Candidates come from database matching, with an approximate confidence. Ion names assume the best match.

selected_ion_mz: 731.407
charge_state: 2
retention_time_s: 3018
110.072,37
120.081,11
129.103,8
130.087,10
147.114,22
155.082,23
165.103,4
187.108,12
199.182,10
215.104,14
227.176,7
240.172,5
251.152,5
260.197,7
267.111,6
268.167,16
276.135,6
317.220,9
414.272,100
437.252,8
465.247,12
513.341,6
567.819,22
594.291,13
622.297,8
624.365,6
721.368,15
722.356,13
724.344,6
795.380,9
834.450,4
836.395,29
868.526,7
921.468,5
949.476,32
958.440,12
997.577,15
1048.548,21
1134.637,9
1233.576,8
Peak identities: y1+ (147.114), y2+ (260.197), y3+ (317.220), y4+ (414.272), y5+ (513.341), y8+ (868.526), y9+ (997.577), y10+ (1134.637), y10++ (567.819), y11++ (624.365), b2+ (215.104), b4+ (465.247), b5+ (594.291), b6+ (722.356), b7+ (836.395), b8+ (949.476), b9+ (1048.548), y1-H2O+ (129.103), y1-NH3+ (130.087), a2+ (187.108), a4+ (437.252), internal PG (155.082), internal LH (251.152), internal HE (267.111), internal PGI (268.167), immonium H (110.072)
Sequences that fit:
- DVLHEQNIVPGIK	high
Modifications: none
Theoretical neutral mass: 1460.7987 Da
Share of listed intensity explained: 81%
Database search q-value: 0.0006
Order not shown by the fragments: D1-V2

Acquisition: The digestion used trypsin. Peptides were fragmented with HCD.